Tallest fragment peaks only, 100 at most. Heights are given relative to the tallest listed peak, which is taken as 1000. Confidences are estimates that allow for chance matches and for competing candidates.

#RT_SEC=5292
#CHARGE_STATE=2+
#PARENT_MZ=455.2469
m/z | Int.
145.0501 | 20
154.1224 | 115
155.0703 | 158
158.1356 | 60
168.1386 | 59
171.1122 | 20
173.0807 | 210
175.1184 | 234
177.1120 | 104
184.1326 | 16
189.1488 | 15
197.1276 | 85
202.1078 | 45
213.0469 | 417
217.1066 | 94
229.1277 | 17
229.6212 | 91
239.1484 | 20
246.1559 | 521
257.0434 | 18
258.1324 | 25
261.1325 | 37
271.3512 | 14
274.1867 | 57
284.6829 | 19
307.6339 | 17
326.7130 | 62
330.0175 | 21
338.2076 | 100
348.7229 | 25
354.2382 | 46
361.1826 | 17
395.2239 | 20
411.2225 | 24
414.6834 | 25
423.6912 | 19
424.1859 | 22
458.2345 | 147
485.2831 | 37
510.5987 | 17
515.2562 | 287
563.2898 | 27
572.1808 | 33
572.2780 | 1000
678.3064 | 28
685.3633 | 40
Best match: [Gln->pyro-Glu]-QLLGGPDAR - 90%
Molecular formula: C39H64N12O13
Calculated mass: 908.4716 Da
Error: +8.4 ppm
Protein match: Uncharacterized protein (CHLRE_05g248100v5, A0A2K3DS08)
Observed mass: 908.479 Da
Order not fixed by the main ion series: Q1-L2
Matched peaks: 175.1184 -> y(1), 246.1559 -> y(2), 361.1826 -> y(3), 458.2345 -> y(4), 229.6212 -> y(4)^2, 515.2562 -> y(5), 258.1324 -> y(5)^2, 572.2780 -> y(6), 685.3633 -> y(7), 338.2076 -> b(3), 395.2239 -> b(4), 229.1277 -> y(2)-NH3, 197.1276 -> a(2), 171.1122 -> internal LG

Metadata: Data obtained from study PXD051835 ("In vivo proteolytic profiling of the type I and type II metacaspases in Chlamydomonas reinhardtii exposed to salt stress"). The specimen is from Chlamydomonas reinhardtii. The study maps in vivo protease substrates of the two metacaspases (type I and type II) of the green alga Chlamydomonas reinhardtii under standard conditions and salt stress. Wild type and each metacaspase mutant were differentially labelled at protein N-termini, mixed 1:1, and N-terminal peptides enriched, giving four mixed samples (two mutants by two conditions). Protein cleavage by trypsin. What were the spectra measured on? Q Exactive HF.